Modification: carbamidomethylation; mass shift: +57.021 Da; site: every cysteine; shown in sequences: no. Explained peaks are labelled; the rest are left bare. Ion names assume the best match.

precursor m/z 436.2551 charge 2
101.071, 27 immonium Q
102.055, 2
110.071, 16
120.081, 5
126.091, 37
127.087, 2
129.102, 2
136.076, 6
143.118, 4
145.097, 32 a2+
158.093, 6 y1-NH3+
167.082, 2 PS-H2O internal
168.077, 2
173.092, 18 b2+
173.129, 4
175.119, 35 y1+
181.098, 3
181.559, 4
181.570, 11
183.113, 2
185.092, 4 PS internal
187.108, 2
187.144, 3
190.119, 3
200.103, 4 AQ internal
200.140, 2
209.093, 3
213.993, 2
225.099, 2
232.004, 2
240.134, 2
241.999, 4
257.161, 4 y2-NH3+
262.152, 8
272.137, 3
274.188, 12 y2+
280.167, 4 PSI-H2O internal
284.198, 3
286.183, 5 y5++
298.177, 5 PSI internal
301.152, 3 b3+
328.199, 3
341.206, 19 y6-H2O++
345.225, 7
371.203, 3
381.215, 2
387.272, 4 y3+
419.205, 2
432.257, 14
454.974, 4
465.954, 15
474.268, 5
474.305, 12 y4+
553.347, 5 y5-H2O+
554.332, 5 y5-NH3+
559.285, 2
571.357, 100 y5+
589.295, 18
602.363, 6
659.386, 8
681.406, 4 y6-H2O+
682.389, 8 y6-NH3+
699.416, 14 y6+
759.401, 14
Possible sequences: {"TAQPSIVR": "99%"}
Modified residues: none
Formula: C37H66N12O12
Monoisotopic mass: 870.4923 Da
Precursor error: +3.8 ppm
Matched intensity: 57%
Backbone bonds with an ion: 6 of 7
Stretches of unproven order: T1-A2

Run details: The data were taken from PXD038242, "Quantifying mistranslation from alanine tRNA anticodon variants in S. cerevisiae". Taxonomy: Saccharomyces cerevisiae. Experimental condition: material: cells; medium: medium lacking leucine and uracil. Protein digestion was performed with trypsin. Mass spectrometer: Orbitrap Eclipse. Fragmentation method: HCD.